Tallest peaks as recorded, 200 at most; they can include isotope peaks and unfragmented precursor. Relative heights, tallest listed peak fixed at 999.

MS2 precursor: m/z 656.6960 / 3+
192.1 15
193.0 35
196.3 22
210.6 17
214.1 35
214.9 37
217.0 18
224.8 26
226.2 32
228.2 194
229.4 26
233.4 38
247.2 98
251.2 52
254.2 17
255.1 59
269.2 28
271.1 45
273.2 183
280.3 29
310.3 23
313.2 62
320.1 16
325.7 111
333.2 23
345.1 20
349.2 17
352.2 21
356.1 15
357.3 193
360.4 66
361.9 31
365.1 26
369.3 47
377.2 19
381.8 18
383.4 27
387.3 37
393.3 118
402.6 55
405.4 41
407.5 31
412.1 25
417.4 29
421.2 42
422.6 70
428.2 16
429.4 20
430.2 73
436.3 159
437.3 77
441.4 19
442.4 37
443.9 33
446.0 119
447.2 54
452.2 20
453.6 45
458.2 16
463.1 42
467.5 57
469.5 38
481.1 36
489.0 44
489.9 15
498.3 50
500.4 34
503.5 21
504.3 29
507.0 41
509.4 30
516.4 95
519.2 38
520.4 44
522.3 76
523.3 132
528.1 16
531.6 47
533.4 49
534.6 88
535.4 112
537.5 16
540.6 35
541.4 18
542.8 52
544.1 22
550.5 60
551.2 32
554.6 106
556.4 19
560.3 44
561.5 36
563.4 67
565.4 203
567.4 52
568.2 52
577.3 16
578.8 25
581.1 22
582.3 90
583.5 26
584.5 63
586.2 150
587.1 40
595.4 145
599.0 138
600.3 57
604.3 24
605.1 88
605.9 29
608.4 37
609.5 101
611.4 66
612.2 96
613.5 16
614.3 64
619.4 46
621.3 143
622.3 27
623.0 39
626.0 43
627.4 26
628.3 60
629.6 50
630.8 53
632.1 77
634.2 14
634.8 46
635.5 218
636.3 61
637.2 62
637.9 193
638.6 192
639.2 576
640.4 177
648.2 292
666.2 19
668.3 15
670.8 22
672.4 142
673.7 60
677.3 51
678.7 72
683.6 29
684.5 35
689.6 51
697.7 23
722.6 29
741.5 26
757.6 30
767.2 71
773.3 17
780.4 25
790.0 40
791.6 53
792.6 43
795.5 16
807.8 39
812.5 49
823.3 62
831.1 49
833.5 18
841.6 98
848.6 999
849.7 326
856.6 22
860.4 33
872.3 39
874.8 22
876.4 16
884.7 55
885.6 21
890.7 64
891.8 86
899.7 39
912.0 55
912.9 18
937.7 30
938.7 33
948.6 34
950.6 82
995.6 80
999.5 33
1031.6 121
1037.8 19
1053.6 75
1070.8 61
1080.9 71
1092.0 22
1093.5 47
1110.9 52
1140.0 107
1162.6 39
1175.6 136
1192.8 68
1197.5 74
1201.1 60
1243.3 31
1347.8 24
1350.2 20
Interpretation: [+57.0215]-SKPLAASPKPGALKESSDK (confidence 80%)
Precursor neutral mass: 1967.066 Da
Fragment ions: 273.2 -> b2, 436.3 -> y4, 516.4 -> y10^2+, 554.6 -> b5, 565.4 -> y5, 582.3 -> b12^2+, 638.6 -> b13^2+, 672.4 -> y13^2+, 848.6 -> y17^2+, 937.7 -> b9, 1031.6 -> y10

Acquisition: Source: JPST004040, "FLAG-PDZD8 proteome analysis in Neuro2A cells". Source organism: Mus musculus. Sample details: strain: Neuro2A; material: cells; extract: anti-FLAG immunoprecipitate, SDS-PAGE gel. Proteins were subjected to digestion with trypsin. Spectra from LTQ Orbitrap. Low-resolution MS/MS; allow 0.5 m/z on fragment masses.